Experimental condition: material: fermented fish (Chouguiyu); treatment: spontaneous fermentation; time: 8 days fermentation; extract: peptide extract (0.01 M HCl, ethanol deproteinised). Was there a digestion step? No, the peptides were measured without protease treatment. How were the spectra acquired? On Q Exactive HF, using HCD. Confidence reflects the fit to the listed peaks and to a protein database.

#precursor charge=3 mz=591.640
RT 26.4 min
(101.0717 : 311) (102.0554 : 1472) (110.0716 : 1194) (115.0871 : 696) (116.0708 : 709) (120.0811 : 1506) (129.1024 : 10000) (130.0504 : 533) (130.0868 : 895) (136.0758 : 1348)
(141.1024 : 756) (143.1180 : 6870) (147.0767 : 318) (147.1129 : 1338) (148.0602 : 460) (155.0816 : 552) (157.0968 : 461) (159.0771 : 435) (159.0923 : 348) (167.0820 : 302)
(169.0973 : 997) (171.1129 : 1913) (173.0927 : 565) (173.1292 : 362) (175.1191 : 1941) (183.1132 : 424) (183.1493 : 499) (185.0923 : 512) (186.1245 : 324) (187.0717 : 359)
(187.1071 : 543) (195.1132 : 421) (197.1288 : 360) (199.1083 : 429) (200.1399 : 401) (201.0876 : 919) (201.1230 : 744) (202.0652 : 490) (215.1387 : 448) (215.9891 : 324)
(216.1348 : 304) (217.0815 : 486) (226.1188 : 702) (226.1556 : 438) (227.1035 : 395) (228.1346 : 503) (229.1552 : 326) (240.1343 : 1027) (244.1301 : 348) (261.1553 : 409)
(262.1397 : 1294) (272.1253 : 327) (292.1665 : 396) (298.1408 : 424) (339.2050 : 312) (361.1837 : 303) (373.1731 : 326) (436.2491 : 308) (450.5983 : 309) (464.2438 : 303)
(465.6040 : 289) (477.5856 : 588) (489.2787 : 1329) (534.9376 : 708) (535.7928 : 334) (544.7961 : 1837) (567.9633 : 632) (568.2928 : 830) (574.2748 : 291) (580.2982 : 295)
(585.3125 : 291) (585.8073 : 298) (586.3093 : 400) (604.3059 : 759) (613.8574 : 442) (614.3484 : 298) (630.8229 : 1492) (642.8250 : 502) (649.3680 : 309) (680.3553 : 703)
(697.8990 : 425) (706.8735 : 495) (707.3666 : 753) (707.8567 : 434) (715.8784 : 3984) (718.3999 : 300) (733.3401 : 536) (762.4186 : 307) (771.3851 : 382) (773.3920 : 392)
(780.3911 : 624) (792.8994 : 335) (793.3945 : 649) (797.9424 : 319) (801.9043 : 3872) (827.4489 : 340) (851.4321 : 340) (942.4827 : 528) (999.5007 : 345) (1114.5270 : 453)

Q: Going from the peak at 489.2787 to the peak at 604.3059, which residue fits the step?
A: Delta = 115.0272; match: aspartate (D) (residue mass 115.0269).

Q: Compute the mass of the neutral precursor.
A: In daltons, 1771.898, from (m/z − 1.00728) × 3.

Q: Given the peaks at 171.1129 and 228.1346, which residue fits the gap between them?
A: A residue mass of 57.0215, that of glycine (G), matches the observed gap of 57.0217.

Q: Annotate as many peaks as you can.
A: 175.1191 is y1 +R; 361.1837 is y3 +AD; 489.2787 is y4 +K; 604.3059 is y5 +D; 715.8784 is y11(2+); 773.3920 is y12(2+) +D; 801.9043 is y13(2+) +G; 534.9376 is y13(3+); 851.4321 is y14(2+) +V; 567.9633 is y14(3+); 171.1129 is b2 +AV; 228.1346 is b3 +G; 464.2438 is b8(2+); 585.3125 is b10(2+) +IE; 642.8250 is b11(2+) +D; 706.8735 is b12(2+) +K; 707.3666 is y11-NH3(2+); 792.8994 is y13-H2O(2+); 793.3945 is y13-NH3(2+); 143.1180 is a2; 200.1399 is a3; 272.1253 is VGD internal; 373.1731 is EDK internal; 586.3093 is DWRK internal; 102.0554 is immonium E; 159.0923 is immonium W; 568.2928 is y14(3+) M+1

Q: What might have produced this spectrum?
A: AVGDWRKNIEDKADR
Assignment confidence: 0.99
Runners-up: n/a